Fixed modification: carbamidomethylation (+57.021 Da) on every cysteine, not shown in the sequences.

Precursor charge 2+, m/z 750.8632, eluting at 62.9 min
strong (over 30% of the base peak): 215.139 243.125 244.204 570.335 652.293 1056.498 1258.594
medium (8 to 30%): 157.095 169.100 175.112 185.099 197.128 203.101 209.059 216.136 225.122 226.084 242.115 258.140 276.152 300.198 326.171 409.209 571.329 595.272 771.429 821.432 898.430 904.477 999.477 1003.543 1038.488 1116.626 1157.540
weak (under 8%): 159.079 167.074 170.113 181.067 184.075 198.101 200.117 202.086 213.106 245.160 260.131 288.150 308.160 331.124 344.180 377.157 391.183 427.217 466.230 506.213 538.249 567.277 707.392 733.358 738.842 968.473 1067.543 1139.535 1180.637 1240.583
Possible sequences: {"EITTGTFVGGFDEK": "confident"}
Chemical formula: C67H101N15O24
Monoisotopic mass: 1499.7144 Da
Precursor mass error: -1.7 ppm
Labelled peaks: y2 = 276.152 | y3 = 391.183 | y4 = 538.249 | y5 = 595.272 | y6 = 652.293 | y8 = 898.430 | y9 = 999.477 | y10 = 1056.498 | y11 = 1157.540 | y12 = 1258.594 | b3 = 344.180 | y10-H2O = 1038.488 | y11-H2O = 1139.535 | y12-H2O = 1240.583 | b2-H2O = 225.122 | b3-H2O = 326.171 | b4-H2O = 427.217 | a2 = 215.139 | int VG = 157.095 | int TT = 203.101

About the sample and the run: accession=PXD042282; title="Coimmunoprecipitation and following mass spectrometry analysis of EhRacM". Material from Entamoeba histolytica HM-1:IMSS was analysed. Sample details: strain: HM-1:IMSS; material: trophozoites; genotype: empty vector (pEhEx-HA mock); treatment: DSP crosslinking; medium: BIS medium; extract: anti-HA co-immunoprecipitation eluate. Cleaved with trypsin. Which instrument? Orbitrap Fusion Lumos.